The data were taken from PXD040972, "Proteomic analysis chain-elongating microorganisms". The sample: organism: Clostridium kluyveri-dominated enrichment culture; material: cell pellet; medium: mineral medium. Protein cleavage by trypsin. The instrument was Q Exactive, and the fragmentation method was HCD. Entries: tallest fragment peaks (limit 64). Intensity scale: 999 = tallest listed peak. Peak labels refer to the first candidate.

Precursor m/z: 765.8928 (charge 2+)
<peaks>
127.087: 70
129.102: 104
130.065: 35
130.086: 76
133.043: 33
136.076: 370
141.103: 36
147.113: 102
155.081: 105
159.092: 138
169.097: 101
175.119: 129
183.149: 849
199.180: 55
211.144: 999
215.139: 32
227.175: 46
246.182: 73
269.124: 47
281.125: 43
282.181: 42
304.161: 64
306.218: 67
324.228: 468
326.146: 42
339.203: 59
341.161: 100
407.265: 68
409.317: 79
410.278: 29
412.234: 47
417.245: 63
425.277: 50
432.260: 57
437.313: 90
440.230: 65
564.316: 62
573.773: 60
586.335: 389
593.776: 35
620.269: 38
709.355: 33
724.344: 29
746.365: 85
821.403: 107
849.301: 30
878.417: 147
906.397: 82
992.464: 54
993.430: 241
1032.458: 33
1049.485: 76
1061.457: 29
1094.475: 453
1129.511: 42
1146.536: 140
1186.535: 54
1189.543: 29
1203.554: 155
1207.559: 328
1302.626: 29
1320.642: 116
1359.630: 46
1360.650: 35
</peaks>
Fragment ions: 147.113 is y(1) +K, 246.182 is y(2) +V, 432.260 is y(3) +W, 586.335 is y(5) +PG, 746.365 is y(6) +C[Carbamidomethyl], 906.397 is y(7) +C[Carbamidomethyl], 993.430 is y(8) +S, 1094.475 is y(9) +T, 1207.559 is y(10) +L, 1320.642 is y(11) +I, 709.355 is y(12)(2+) +P, 211.144 is b(2) +LP, 324.228 is b(3) +I, 437.313 is b(4) +L, 129.102 is y(1)-H2O, 130.086 is y(1)-NH3, 1189.543 is y(10)-H2O, 1302.626 is y(11)-H2O, 306.218 is b(3)-H2O, 183.149 is a(2), 409.317 is a(4), 127.087 is int. PG-CO, 155.081 is int. PG, 199.180 is int. IL-CO, 215.139 is int. LT, 227.175 is int. IL, 341.161 is int. PGW, 425.277 is int. PILT, 440.230 is int. PGWV, 133.043 is imm(C(cam)), 159.092 is imm(W)
ID: LPILTSC[Carbamidomethyl]C[Carbamidomethyl]PGWVK
Estimated confidence: high, 99%
Monoisotopic mass: 1529.7734 Da
Bond coverage: 11 of 12
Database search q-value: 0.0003
Order not shown by the fragments: P9-G10